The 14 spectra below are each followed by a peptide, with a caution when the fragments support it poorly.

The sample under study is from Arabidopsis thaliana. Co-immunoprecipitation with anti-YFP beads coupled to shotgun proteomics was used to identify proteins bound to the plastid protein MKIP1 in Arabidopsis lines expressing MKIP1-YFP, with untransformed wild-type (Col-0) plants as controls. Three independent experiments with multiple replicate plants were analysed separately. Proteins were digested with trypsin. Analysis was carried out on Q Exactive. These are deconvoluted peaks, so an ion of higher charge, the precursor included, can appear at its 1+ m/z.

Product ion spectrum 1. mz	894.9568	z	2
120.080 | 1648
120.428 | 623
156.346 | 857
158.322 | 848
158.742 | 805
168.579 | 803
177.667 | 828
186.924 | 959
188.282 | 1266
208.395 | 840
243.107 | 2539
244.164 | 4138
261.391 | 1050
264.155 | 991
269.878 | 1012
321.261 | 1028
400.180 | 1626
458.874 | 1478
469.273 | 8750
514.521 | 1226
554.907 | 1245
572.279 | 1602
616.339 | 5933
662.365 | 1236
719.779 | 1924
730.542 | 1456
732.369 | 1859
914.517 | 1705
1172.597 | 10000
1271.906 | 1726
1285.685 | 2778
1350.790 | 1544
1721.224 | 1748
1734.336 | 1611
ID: FNNQIGGGSQGIFPQPK (confidence 90%)
Explained intensity: 51%; Backbone bonds with an ion: 5 of 16; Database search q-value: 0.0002
Identified fragments: 120.080 = immonium F | 243.107 = internal NQ | 244.164 = y2+ | 469.273 = y4+ | 616.339 = y5+ | 1172.597 = y12+ | 1285.685 = y13+

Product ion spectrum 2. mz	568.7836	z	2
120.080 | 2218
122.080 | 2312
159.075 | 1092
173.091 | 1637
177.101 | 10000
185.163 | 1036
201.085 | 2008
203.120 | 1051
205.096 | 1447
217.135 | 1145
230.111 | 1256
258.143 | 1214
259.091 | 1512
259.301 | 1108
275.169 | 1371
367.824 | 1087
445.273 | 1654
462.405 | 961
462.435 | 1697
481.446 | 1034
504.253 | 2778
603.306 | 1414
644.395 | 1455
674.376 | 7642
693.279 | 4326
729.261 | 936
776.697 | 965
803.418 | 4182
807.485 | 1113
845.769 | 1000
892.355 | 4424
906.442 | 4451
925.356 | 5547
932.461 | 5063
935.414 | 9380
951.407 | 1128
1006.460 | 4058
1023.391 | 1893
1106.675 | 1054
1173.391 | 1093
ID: GFEETQAVQK (confidence 99%)
Explained intensity: 35%; Backbone bonds with an ion: 5 of 9; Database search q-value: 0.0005
Identified fragments: 120.080 = immonium F | 177.101 = a2+ | 205.096 = b2+ | 258.143 = y2-NH3+ | 275.169 = y2+ | 445.273 = y4+ | 674.376 = y6+ | 803.418 = y7+ | 932.461 = y8+

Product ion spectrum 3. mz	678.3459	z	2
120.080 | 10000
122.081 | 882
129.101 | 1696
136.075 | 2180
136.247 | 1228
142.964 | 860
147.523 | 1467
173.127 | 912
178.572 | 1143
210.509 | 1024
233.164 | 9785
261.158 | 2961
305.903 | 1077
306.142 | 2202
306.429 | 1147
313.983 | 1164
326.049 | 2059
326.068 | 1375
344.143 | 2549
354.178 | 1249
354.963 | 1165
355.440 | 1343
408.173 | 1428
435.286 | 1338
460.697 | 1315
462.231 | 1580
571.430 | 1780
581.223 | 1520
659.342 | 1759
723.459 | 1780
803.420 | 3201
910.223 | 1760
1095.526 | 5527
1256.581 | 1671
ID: FLYELDLSNNK (confidence 90%)
Explained intensity: 50%; Backbone bonds with an ion: 4 of 10; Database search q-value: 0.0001
Identified fragments: 120.080 = immonium F | 129.101 = y1-H2O+ | 136.075 = immonium Y | 233.164 = a2+ | 261.158 = b2+ | 462.231 = y4+ | 803.420 = y7+ | 1095.526 = b9+

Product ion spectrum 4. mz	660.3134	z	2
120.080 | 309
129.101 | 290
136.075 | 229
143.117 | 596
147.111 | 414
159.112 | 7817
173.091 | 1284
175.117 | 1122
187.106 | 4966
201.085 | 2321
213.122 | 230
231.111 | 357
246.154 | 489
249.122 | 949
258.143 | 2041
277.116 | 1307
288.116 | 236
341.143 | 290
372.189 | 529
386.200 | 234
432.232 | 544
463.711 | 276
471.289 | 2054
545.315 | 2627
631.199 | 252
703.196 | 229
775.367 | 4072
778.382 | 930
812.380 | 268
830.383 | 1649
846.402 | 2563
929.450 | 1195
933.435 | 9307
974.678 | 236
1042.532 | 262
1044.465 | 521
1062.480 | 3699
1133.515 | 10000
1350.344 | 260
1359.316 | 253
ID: SVAESADDLWAR (confidence 99%)
Explained intensity: 80%; Backbone bonds with an ion: 9 of 11; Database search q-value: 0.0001
Identified fragments: 159.112 = a2+ | 173.091 = internal AE-CO | 175.117 = y1+ | 187.106 = b2+ | 201.085 = internal AE | 246.154 = y2+ | 258.143 = b3+ | 288.116 = internal AES | 432.232 = y3+ | 545.315 = y4+ | 775.367 = y6+ | 846.402 = y7+ | 933.435 = y8+ | 1044.465 = y9-H2O+ | 1062.480 = y9+ | 1133.515 = y10+

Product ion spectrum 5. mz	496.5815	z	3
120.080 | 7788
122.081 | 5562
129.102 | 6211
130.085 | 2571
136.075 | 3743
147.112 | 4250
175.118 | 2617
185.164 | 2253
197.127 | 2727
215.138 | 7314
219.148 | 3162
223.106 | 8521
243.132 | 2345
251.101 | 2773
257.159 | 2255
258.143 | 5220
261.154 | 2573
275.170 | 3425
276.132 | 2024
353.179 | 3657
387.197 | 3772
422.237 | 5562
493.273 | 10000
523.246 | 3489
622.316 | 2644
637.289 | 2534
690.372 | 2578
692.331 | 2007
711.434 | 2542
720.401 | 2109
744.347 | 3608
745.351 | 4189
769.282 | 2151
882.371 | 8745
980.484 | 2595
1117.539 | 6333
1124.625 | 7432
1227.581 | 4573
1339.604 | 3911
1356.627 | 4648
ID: IEQHEMNIAFQK (confidence 99%)
Explained intensity: 57%; Backbone bonds with an ion: 10 of 11; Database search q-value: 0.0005
Identified fragments: 120.080 = immonium F | 129.102 = y1-H2O+ | 130.085 = y1-NH3+ | 147.112 = y1+ | 215.138 = a2+ | 243.132 = b2+ | 257.159 = y2-H2O+ | 258.143 = y2-NH3+ | 275.170 = y2+ | 276.132 = internal FQ | 353.179 = b3-H2O+ | 422.237 = y3+ | 493.273 = y4+ | 637.289 = b5+ | 720.401 = y6+ | 882.371 = b7+ | 980.484 = y8+ | 1117.539 = y9+ | 1227.581 = y10-H2O+ | 1356.627 = y11-H2O+

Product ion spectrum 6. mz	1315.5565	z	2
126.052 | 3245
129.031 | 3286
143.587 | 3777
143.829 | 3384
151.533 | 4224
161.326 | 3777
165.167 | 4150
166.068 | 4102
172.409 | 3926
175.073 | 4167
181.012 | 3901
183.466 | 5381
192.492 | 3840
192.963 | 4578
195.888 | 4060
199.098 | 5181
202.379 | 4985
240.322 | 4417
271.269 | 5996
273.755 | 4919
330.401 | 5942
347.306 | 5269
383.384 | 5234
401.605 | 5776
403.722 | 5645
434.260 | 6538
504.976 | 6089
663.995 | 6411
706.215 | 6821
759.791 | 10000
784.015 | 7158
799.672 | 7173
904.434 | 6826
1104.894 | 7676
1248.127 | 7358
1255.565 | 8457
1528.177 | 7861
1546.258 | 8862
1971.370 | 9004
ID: ASGGSSGDDWMNAFNSAANGPSDSLSK (confidence 60%)
Identified fragments: 434.260 = y4+ | 904.434 = y9+

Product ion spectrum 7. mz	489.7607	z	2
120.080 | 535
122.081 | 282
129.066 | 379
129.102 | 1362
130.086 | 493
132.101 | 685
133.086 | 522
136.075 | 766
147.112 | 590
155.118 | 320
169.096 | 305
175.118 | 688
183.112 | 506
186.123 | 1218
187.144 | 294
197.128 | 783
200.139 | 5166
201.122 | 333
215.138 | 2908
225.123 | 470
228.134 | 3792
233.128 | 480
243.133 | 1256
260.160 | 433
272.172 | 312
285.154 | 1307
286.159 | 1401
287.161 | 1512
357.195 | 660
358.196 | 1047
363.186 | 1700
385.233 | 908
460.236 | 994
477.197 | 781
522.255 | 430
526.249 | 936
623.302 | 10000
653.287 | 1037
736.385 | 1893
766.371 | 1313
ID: EIIPYSEK (confidence 99%)
Explained intensity: 46%; Backbone bonds with an ion: 5 of 7; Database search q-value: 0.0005
Identified fragments: 129.102 = y1-H2O+ | 130.086 = y1-NH3+ | 136.075 = immonium Y | 147.112 = y1+ | 215.138 = a2+ | 225.123 = b2-H2O+ | 243.133 = b2+ | 363.186 = y3+ | 477.197 = internal PYSE | 526.249 = y4+ | 623.302 = y5+ | 736.385 = y6+

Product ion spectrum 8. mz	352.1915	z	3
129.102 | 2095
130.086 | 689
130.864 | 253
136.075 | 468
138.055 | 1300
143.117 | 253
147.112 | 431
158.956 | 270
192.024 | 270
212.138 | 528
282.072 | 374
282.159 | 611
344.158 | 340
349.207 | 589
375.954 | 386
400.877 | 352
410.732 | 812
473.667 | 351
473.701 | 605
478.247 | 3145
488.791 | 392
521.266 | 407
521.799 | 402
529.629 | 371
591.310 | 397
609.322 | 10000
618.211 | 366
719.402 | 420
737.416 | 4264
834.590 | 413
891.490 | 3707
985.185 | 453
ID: VAM(ox)KPYTTK (confidence 99%)
Explained intensity: 74%; Backbone bonds with an ion: 5 of 8; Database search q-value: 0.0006
Identified fragments: 129.102 = y1-H2O+ | 130.086 = y1-NH3+ | 136.075 = immonium Y | 143.117 = a2+ | 147.112 = y1+ | 349.207 = y3+ | 478.247 = y8++ | 591.310 = y5-H2O+ | 609.322 = y5+ | 719.402 = y6-H2O+ | 737.416 = y6+ | 891.490 = y8-CH4SO+

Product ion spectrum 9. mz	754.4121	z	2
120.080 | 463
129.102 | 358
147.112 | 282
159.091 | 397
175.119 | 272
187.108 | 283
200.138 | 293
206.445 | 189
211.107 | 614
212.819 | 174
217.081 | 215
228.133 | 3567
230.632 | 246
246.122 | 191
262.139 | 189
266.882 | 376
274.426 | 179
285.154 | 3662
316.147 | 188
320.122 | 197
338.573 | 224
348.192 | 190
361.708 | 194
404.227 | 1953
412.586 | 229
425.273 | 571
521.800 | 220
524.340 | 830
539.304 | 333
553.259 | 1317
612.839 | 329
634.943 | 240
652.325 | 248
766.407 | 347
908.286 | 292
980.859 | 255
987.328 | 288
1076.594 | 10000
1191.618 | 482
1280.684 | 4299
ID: VQGFPTILVFGSDK (confidence 99%)
Explained intensity: 76%; Backbone bonds with an ion: 7 of 13; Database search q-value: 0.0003
Identified fragments: 120.080 = immonium F | 129.102 = y1-H2O+ | 147.112 = y1+ | 200.138 = a2+ | 211.107 = b2-NH3+ | 228.133 = b2+ | 262.139 = y2+ | 285.154 = b3+ | 425.273 = internal PTIL | 524.340 = internal PTILV | 553.259 = y5+ | 652.325 = y6+ | 1076.594 = y10+ | 1280.684 = y12+

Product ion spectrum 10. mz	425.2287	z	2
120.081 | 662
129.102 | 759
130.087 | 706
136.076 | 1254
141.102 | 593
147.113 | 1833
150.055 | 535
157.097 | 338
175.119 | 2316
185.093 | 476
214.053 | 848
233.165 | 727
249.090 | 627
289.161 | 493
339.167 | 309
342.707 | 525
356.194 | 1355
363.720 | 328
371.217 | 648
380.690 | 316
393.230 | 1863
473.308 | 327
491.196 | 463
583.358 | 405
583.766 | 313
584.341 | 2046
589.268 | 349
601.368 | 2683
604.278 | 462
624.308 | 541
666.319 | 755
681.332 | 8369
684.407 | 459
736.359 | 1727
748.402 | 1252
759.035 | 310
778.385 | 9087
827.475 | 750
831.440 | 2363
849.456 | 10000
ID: TM(ox)QNIVK (confidence 99%)
Explained intensity: 40%; Backbone bonds with an ion: 6 of 6; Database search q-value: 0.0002
Identified fragments: 129.102 = y1-H2O+ | 130.087 = y1-NH3+ | 147.113 = y1+ | 185.093 = b2-CH4SO+ | 249.090 = b2+ | 393.230 = precursor-CH4SO++ | 473.308 = y4+ | 491.196 = b4+ | 584.341 = y5-NH3+ | 601.368 = y5+ | 604.278 = b5+ | 684.407 = y6-CH4SO+ | 748.402 = y6+ | 849.456 = precursor+

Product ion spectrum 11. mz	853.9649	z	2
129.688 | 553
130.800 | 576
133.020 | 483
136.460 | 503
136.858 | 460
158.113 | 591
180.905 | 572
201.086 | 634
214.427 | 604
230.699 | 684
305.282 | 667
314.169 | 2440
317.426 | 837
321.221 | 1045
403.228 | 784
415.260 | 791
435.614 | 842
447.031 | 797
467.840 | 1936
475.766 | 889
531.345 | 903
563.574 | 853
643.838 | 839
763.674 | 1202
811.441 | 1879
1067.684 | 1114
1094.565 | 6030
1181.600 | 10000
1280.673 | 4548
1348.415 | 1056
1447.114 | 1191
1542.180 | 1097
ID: EALIVSPWPQNSLPR (confidence 90%)
Explained intensity: 54%; Backbone bonds with an ion: 6 of 14; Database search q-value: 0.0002
Identified fragments: 201.086 = b2+ | 314.169 = b3+ | 811.441 = y7+ | 1094.565 = y9+ | 1181.600 = y10+ | 1280.673 = y11+

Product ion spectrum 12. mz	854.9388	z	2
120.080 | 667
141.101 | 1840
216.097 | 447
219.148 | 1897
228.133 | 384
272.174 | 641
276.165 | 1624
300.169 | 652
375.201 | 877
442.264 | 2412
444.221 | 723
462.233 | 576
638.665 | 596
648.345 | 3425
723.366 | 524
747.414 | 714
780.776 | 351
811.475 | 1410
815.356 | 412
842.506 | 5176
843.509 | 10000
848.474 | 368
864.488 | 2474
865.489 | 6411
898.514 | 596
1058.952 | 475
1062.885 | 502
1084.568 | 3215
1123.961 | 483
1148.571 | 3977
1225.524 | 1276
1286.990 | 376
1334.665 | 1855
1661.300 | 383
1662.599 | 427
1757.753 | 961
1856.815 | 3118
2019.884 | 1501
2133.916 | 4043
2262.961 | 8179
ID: FVQSVSDQAVGM(ox)GVIR (confidence 90%)
Explained intensity: 20%; Backbone bonds with an ion: 4 of 15; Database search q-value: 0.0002
Identified fragments: 120.080 = immonium F | 219.148 = a2+ | 228.133 = internal AVG | 375.201 = b3+ | 444.221 = b4-H2O+ | 462.233 = b4+ | 747.414 = y7+ | 1084.568 = y11-CH4SO+ | 1148.571 = y11+ | 1334.665 = y13+

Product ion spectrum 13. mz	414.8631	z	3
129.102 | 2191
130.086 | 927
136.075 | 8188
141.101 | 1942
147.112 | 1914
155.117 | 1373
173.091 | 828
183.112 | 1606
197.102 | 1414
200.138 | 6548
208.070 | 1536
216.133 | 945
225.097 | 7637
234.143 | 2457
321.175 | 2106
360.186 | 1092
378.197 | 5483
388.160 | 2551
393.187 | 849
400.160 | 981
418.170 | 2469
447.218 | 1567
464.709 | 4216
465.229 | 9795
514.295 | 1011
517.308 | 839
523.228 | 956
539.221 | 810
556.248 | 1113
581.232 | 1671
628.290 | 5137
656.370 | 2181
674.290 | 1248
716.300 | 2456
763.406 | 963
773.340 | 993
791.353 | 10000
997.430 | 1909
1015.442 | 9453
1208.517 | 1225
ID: NISHYYSGSSK (confidence 99%)
Explained intensity: 78%; Backbone bonds with an ion: 9 of 10; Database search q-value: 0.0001
Identified fragments: 129.102 = y1-H2O+ | 130.086 = y1-NH3+ | 136.075 = immonium Y | 147.112 = y1+ | 197.102 = internal SH-CO | 200.138 = a2+ | 216.133 = y2-H2O+ | 225.097 = internal SH | 234.143 = y2+ | 321.175 = y3+ | 360.186 = y4-H2O+ | 378.197 = y4+ | 388.160 = internal SHY | 447.218 = y5-H2O+ | 464.709 = y8++ | 465.229 = y5+ | 556.248 = y10-NH3++ | 628.290 = y6+ | 773.340 = y7-H2O+ | 791.353 = y7+ | 997.430 = y9-H2O+ | 1015.442 = y9+

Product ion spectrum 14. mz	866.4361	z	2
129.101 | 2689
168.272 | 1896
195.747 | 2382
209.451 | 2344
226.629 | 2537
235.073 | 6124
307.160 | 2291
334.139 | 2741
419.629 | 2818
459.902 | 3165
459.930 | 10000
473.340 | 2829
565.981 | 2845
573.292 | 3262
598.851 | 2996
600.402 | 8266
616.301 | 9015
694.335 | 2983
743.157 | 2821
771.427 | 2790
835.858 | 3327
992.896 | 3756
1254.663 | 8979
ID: SM(ox)VGSPDLISIPGETGR (confidence 90%)
Explained intensity: 29%; Backbone bonds with an ion: 4 of 16; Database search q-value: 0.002
Identified fragments: 235.073 = b2+ | 334.139 = b3+ | 616.301 = y6+ | 1254.663 = y12+